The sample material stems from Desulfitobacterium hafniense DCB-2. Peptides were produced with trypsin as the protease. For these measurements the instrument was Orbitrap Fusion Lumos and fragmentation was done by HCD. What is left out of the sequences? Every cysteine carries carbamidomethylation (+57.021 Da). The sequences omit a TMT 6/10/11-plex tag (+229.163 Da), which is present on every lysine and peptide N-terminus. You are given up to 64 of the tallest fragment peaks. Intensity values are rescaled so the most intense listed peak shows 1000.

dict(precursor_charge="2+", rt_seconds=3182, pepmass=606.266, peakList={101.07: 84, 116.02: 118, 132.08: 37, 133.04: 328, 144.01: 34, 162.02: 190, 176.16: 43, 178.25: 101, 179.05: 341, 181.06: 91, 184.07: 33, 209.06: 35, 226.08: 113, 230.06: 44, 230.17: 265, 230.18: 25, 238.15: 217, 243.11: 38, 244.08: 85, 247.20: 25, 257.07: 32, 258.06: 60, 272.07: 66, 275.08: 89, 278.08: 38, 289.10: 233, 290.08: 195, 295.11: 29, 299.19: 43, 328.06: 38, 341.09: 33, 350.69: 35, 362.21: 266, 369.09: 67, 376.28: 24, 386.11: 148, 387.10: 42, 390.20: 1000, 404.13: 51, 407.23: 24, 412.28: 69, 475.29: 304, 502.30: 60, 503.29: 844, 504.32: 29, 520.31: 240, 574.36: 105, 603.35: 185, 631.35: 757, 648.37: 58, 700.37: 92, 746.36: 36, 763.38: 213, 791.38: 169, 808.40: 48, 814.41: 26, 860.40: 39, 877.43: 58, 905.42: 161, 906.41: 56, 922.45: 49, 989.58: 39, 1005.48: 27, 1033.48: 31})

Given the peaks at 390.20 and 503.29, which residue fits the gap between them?
Measured gap 113.09 versus residue mass 113.08: a match to leucine or isoleucine (L/I).

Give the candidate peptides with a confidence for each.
{"CIQCNQC": 0.98}

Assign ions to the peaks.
{"y1": 179.05, "b1": 390.20, "b2": 503.29, "b3": 631.35, "b4": 791.38, "b5": 905.42, "b6": 1033.48, "y2-H2O": 289.10, "y2-NH3": 290.08, "y3-NH3": 404.13, "a1": 362.21, "a2": 475.29, "a3": 603.35, "a4": 763.38, "a5": 877.43, "a6": 1005.48, "internal-NQ": 243.11, "internal-CN": 275.08, "Imm-Q": 101.07, "Imm-C(cam)": 133.04, "cleaved tag": 230.17}

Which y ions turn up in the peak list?
y1.

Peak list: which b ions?
b1, b2, b3, b4, b5 and b6.

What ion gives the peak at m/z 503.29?
That's b2 at m/z 503.29, in other words the first 2 residues (CI), charge 1+.

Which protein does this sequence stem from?
Pyruvate:ferredoxin oxidoreductase (Dhaf_0054, B8FY18), residues 691 to 697; it is shared, with other genes numbering 1.